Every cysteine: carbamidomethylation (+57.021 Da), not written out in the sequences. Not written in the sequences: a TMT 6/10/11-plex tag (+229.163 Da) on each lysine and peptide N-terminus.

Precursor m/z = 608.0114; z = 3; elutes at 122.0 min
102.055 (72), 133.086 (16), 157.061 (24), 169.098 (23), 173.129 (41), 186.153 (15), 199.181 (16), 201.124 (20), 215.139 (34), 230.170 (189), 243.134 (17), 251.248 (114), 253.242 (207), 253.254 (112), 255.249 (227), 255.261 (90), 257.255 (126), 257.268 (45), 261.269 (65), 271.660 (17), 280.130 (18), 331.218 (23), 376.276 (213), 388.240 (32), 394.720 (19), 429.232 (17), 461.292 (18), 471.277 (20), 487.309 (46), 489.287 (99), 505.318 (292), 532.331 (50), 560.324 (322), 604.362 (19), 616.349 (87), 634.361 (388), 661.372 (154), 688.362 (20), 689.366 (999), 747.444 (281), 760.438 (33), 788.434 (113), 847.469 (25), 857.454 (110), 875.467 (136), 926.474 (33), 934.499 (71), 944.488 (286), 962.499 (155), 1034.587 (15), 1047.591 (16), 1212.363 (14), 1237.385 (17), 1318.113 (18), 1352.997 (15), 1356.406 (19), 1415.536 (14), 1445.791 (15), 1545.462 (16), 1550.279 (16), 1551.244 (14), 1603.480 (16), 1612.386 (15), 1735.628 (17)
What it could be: {"TGTAEVSSILEEK": "99%"}
Theoretical neutral mass: 1821.0137 Da; Intensity explained: 75%; Neutral mass: 1821.012 Da; Order not fixed by the main ion series: none
Annotation:
102.055 72 E immonium
133.086 16 none
157.061 24 none
169.098 23 none
173.129 41 internal SI-CO
186.153 15 none
199.181 16 none
201.124 20 internal SI
215.139 34 internal LE-CO
230.170 189 cleaved tag
243.134 17 internal LE
251.248 114 none
253.242 207 none
253.254 112 none
255.249 227 none
255.261 90 none
257.255 126 none
257.268 45 none
261.269 65 none
271.660 17 none
280.130 18 none
331.218 23 b1
376.276 213 y1
388.240 32 b2
394.720 19 none
429.232 17 none
461.292 18 a3
471.277 20 b3-H2O
487.309 46 y2-H2O
489.287 99 b3
505.318 292 y2
532.331 50 a4
560.324 322 b4
604.362 19 none
616.349 87 y3-H2O
634.361 388 y3
661.372 154 a5
688.362 20 none
689.366 999 b5
747.444 281 y4
760.438 33 a6
788.434 113 b6
847.469 25 a7
857.454 110 b7-H2O
875.467 136 b7
926.474 33 none
934.499 71 a8
944.488 286 b8-H2O
962.499 155 b8
1034.587 15 y7
1047.591 16 none
1212.363 14 none
1237.385 17 none
1318.113 18 none
1352.997 15 none
1356.406 19 none
1415.536 14 none
1445.791 15 none
1545.462 16 none
1550.279 16 none
1551.244 14 none
1603.480 16 none
1612.386 15 none
1735.628 17 none

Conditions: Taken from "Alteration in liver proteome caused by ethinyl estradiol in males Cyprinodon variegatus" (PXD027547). The sample was sourced from Cyprinodon variegatus. Conditions of this sample: run type: fraction series; material: liver; sex: male; TMT mix: 5 ethinyl estradiol 100 ng/L pools and 5 solvent control (DMSO) pools; time: 7 days exposure. Enzyme: trypsin. MS used: LTQ Orbitrap Elite.